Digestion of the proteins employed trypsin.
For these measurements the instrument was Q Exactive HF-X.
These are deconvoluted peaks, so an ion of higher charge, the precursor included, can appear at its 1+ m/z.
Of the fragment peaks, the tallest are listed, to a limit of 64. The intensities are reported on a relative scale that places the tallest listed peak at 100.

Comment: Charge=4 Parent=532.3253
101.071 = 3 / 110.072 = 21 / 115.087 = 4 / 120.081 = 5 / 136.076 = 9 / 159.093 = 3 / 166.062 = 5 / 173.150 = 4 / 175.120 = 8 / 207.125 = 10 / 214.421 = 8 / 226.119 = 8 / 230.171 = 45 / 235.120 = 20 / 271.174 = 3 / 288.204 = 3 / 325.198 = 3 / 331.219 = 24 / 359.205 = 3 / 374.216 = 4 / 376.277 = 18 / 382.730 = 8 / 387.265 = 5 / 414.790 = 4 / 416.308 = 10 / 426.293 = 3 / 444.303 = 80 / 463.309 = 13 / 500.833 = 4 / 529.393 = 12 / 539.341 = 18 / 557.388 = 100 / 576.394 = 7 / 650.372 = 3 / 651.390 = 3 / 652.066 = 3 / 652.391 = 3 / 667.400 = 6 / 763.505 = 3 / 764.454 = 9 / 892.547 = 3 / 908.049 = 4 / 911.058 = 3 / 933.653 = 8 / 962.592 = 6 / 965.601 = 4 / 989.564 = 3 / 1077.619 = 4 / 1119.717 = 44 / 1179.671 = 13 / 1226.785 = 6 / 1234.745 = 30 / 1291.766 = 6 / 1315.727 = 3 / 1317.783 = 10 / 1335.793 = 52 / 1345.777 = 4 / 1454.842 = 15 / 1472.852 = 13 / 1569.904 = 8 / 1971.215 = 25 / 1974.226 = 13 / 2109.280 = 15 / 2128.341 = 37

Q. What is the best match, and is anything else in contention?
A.
1. (+229.16)-TLIPHTDGEK(+229.16)LSK(+229.16)	confident

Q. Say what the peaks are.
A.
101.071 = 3 [n/a] / 110.072 = 21 [imm. H] / 115.087 = 4 [n/a] / 120.081 = 5 [n/a] / 136.076 = 9 [n/a] / 159.093 = 3 [n/a] / 166.062 = 5 [n/a] / 173.150 = 4 [n/a] / 175.120 = 8 [n/a] / 207.125 = 10 [int PH-CO] / 214.421 = 8 [n/a] / 226.119 = 8 [n/a] / 230.171 = 45 [cleaved tag] / 235.120 = 20 [int PH] / 271.174 = 3 [n/a] / 288.204 = 3 [n/a] / 325.198 = 3 [n/a] / 331.219 = 24 [b1] / 359.205 = 3 [n/a] / 374.216 = 4 [n/a] / 376.277 = 18 [y1] / 382.730 = 8 [n/a] / 387.265 = 5 [n/a] / 414.790 = 4 [n/a] / 416.308 = 10 [a2] / 426.293 = 3 [b2-H2O] / 444.303 = 80 [b2] / 463.309 = 13 [y2] / 500.833 = 4 [n/a] / 529.393 = 12 [a3] / 539.341 = 18 [n/a] / 557.388 = 100 [b3] / 576.394 = 7 [y3] / 650.372 = 3 [n/a] / 651.390 = 3 [n/a] / 652.066 = 3 [n/a] / 652.391 = 3 [n/a] / 667.400 = 6 [n/a] / 763.505 = 3 [n/a] / 764.454 = 9 [n/a] / 892.547 = 3 [b6] / 908.049 = 4 [n/a] / 911.058 = 3 [n/a] / 933.653 = 8 [y4] / 962.592 = 6 [n/a] / 965.601 = 4 [n/a] / 989.564 = 3 [b7-H2O] / 1077.619 = 4 [n/a] / 1119.717 = 44 [y6] / 1179.671 = 13 [n/a] / 1226.785 = 6 [n/a] / 1234.745 = 30 [y7] / 1291.766 = 6 [n/a] / 1315.727 = 3 [n/a] / 1317.783 = 10 [y8-H2O] / 1335.793 = 52 [y8] / 1345.777 = 4 [n/a] / 1454.842 = 15 [y9-H2O] / 1472.852 = 13 [y9] / 1569.904 = 8 [y10] / 1971.215 = 25 [n/a] / 1974.226 = 13 [n/a] / 2109.280 = 15 [n/a] / 2128.341 = 37 [n/a]

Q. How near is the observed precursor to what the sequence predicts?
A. The computed m/z is 532.3252; the error is therefore +0.3 ppm.

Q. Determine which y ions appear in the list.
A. y1, y2, y3, y4, y6, y7, y8, y9 and y10.

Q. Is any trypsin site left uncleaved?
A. 1 skipped, after K10.